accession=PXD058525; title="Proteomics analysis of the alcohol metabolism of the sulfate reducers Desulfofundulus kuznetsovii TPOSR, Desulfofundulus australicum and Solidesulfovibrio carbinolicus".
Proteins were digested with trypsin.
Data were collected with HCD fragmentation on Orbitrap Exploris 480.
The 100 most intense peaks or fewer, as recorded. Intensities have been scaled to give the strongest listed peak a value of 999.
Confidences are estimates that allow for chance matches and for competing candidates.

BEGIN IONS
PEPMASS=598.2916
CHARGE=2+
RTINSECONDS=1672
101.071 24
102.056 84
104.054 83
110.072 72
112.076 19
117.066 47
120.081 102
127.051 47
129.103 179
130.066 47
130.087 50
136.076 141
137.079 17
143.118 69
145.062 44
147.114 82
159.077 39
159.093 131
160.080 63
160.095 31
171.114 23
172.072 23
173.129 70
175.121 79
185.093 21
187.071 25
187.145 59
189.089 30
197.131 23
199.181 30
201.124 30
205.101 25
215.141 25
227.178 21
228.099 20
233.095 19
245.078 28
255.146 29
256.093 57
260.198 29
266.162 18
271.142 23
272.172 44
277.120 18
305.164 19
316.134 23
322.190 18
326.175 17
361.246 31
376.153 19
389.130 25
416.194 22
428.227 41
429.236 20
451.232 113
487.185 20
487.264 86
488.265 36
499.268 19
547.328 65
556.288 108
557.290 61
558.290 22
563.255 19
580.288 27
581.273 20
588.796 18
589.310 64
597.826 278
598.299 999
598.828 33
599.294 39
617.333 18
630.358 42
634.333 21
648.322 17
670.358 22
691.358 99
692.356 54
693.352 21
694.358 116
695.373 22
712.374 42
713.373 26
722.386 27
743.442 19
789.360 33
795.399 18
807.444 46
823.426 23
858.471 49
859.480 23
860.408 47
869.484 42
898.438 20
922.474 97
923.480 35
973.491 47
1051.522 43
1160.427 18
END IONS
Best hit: GSEDIM[+15.9949]WTIK (prob. 0.99)
PTMs: oxidation on M6 | Calculated mass: 1194.5591 Da | Mass error: +8.0 ppm | Bond coverage: 8 of 9 | Precursor neutral mass: 1194.569 Da
Annotation: y1 (147.114) | y2 (260.198) | y3 (361.246) | y4 (547.328) | y5 (694.358) | y6 (807.444) | y7 (922.474) | y8 (1051.522) | b2 (145.062) | b4 (389.130) | y1-H2O (129.103) | y1-NH3 (130.087) | y7-CH4SO (858.471) | b2-H2O (127.051) | b3-H2O (256.093) | a2 (117.066) | internal DIM[+15.9949] (376.153) | E immonium (102.056) | M immonium (104.054) | W immonium (159.093) | W immonium isotope (160.095) | y7-CH4SO isotope (859.480) | y7 isotope (923.480)